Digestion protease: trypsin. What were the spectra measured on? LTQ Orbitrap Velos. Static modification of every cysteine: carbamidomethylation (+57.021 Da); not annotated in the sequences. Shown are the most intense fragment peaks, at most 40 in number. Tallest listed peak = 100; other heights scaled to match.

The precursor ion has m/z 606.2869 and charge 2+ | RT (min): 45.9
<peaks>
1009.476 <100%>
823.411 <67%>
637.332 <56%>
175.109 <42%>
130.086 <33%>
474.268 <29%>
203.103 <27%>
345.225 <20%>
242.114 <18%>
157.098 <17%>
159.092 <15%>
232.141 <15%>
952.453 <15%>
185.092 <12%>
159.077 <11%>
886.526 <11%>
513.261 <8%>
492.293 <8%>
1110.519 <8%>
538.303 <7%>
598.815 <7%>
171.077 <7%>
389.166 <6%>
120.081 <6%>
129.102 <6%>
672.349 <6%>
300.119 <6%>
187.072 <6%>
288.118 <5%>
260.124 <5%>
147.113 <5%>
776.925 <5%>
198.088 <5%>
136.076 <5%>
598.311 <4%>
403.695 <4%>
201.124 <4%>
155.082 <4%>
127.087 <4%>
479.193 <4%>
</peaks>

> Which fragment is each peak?
* 136.076 = immonium Y
* 159.077 = internal-TG
* 159.092 = immonium W
* 175.109 = a2
* 185.092 = b2-H2O
* 187.072 = internal-GE
* 203.103 = b2
* 232.141 = y2
* 242.114 = b3-H2O
* 260.124 = b3
* 288.118 = internal-TGE
* 345.225 = y3
* 389.166 = b4
* 403.695 = y6-NH3++
* 474.268 = y4
* 479.193 = internal-EWY
* 637.332 = y5
* 823.411 = y6
* 952.453 = y7
* 1009.476 = y8
* 1110.519 = y9

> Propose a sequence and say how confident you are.
TTGEWYEIGR
Certainty: confident, 99%
Next best: none close